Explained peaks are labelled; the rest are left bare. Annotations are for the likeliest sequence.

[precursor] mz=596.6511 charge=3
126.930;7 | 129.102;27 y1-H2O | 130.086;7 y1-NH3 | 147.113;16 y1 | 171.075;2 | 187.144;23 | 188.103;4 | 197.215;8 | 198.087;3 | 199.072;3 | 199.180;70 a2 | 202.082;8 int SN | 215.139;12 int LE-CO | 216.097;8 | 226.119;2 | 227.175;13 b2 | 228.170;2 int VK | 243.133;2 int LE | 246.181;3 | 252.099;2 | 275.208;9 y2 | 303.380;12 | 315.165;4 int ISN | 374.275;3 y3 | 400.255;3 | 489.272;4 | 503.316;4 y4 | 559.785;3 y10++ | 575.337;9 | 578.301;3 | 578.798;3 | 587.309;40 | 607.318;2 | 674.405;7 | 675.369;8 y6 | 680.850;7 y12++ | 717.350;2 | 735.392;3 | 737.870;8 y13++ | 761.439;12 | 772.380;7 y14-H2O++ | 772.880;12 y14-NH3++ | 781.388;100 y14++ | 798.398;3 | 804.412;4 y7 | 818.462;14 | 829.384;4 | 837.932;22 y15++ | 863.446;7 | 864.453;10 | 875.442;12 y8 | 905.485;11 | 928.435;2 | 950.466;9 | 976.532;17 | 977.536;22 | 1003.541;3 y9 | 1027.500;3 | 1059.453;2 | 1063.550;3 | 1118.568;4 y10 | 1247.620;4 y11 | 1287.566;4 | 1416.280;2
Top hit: IISNLEDKAEGDEVKK
Certainty: 99%
Modified residues: none
Chemical formula: C76H130N20O29
Intensity explained: 57%
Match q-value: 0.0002
Order not shown by the fragments: G11-D12

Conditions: Enzymatic digestion was performed using trypsin. The method of fragmentation was HCD.